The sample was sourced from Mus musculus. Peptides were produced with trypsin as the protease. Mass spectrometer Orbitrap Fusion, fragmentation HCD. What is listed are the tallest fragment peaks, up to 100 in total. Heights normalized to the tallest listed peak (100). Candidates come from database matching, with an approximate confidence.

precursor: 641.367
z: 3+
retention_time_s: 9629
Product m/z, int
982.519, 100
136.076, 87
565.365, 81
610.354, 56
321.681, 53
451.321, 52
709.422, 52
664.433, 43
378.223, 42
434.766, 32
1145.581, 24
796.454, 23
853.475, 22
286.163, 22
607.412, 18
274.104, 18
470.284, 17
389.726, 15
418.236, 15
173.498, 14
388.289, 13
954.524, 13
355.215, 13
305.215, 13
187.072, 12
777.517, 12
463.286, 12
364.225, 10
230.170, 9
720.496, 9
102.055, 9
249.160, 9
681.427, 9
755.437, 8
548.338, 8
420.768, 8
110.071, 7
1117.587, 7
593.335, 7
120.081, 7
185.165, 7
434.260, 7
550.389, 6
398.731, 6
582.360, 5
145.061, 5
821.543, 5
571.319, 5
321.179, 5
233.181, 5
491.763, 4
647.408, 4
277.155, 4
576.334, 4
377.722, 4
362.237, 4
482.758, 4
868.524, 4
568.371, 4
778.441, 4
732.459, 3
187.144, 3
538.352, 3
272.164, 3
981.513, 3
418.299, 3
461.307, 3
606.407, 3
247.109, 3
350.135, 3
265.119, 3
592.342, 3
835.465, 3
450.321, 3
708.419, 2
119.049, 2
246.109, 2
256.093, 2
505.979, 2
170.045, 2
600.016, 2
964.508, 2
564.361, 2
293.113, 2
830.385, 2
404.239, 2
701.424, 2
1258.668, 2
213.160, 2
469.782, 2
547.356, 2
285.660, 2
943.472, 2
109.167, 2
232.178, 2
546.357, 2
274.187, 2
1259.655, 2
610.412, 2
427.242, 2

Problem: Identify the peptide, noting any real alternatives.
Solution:
1) [TMTpro]-GTFVSGEYLVNK[TMTpro]	0.99

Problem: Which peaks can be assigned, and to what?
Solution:
* 102.055 = Imm-E
* 120.081 = Imm-F
* 136.076 = Imm-Y
* 145.061 = internal SG
* 185.165 = internal LV-CO
* 187.072 = internal GE
* 213.160 = internal LV
* 249.160 = internal YL-CO
* 256.093 = internal SGE-H2O
* 265.119 = internal EY-CO
* 274.104 = internal SGE
* 277.155 = internal YL
* 293.113 = internal EY
* 305.215 = cleaved tag
* 350.135 = internal GEY
* 362.237 = b1
* 451.321 = y1
* 463.286 = b2
* 547.356 = y2-H2O
* 548.338 = y2-NH3
* 565.365 = y2
* 582.360 = a3
* 592.342 = b3-H2O
* 610.354 = b3
* 647.408 = y3-NH3
* 664.433 = y3
* 681.427 = a4
* 709.422 = b4
* 777.517 = y4
* 778.441 = b5-H2O
* 796.454 = b5
* 835.465 = b6-H2O
* 853.475 = b6
* 954.524 = a7
* 964.508 = b7-H2O
* 982.519 = b7
* 1117.587 = a8
* 1145.581 = b8
* 1258.668 = b9
Probably mixed in: [TMTpro]-EHALLAYTLGVK[TMTpro] [z=3] - y2 550.389, b2 571.319, y3 607.412, y4 720.496, b4 755.437, y5 821.543, b5 868.524